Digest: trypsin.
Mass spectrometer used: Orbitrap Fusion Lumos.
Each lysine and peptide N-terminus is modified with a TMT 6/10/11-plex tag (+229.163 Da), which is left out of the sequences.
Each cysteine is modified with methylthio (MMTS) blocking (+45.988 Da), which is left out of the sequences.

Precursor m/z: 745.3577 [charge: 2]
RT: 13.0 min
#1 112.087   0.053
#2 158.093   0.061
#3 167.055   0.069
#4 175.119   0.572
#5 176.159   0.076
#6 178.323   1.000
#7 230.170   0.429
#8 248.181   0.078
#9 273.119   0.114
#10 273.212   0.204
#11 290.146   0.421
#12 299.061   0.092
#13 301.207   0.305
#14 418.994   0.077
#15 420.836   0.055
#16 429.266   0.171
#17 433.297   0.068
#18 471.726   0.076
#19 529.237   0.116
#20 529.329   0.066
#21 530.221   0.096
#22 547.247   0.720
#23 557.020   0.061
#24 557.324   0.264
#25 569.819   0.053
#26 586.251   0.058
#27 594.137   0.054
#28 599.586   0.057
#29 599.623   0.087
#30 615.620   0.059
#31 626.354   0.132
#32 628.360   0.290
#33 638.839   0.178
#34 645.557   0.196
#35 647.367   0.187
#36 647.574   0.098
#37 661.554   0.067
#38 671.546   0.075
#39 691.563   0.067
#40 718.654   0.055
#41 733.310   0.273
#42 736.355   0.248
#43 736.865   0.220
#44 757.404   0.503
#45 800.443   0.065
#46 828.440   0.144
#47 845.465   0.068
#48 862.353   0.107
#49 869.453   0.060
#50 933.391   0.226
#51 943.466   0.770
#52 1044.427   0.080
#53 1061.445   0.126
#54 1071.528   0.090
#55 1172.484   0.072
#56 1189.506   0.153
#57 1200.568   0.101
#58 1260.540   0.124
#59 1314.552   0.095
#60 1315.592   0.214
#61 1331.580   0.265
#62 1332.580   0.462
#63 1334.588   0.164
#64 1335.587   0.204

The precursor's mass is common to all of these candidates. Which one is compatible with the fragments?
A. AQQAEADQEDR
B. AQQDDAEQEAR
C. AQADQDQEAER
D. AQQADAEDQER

Select A (AQQAEADQEDR). Count of matched b and y ions: 18 for A, 8 for B, 6 for C and 12 for D.

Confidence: very strong
Peak assignments:
| m/z | ion |
|---|---|
| 175.119 | y1 |
| 290.146 | y2 |
| 547.247 | y4 |
| 733.310 | y6 |
| 862.353 | y7 |
| 933.391 | y8 |
| 1061.445 | y9 |
| 1189.506 | y10 |
| 301.207 | b1 |
| 429.266 | b2 |
| 557.324 | b3 |
| 628.360 | b4 |
| 757.404 | b5 |
| 828.440 | b6 |
| 943.466 | b7 |
| 1071.528 | b8 |
| 1200.568 | b9 |
| 1315.592 | b10 |
| 158.093 | y1-NH3 |
| 273.119 | y2-NH3 |
| 529.237 | y4-H2O |
| 530.221 | y4-NH3 |
| 1044.427 | y9-NH3 |
| 1172.484 | y10-NH3 |
| 586.251 | y10-H2O++ |
| 273.212 | a1 |
| 529.329 | a3 |
| 800.443 | a6 |
| 736.355 | precursor-H2O++ |
| 112.087 | imm R-NH3 |
| 230.170 | intact tag |